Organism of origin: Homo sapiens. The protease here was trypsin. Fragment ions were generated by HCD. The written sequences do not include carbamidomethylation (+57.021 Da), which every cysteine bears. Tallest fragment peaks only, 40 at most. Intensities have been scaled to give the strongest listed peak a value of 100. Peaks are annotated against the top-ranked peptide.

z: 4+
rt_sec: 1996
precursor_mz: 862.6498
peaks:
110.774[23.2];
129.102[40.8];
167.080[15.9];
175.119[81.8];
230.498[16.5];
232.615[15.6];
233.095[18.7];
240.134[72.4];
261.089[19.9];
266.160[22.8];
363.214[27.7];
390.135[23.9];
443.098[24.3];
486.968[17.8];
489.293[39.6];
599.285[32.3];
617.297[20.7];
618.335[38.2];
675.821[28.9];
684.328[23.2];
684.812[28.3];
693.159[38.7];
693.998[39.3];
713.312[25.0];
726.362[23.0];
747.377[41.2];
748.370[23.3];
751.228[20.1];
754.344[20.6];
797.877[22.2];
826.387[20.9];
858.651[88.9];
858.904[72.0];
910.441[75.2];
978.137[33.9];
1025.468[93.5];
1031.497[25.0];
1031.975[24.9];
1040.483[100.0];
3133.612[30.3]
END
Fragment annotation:
y1 +R 175.119
y3 +WK 489.293
y4 +E 618.335
y5 +E 747.377
y6 +Y 910.441
y7 +D 1025.468
y10²⁺ +LTQ 684.328
y16²⁺ 1040.483
y16³⁺ 693.998
b2 +EM 261.089
b3 +E 390.135
b5 +KV 617.297
b11²⁺ 684.812
b5-H2O 599.285
a2 233.095
internal HK 266.160
internal PHK 363.214
internal PQKDED 713.312
Best candidate: EMEKVEEMPHKPQKDEDLTQDYEEWKR (90%)
Modifications: none | Elemental formula: C148H227N39O52S2 | Calculated monoisotopic mass: 3446.5759 Da | Source protein: Origin recognition complex subunit 6 (ORC6, Q9Y5N6) | Taxon: Homo sapiens | Stretches of unproven order: E1-M2, K4-V5, E6-K11, P12-D17, L18-Q20, W25-K26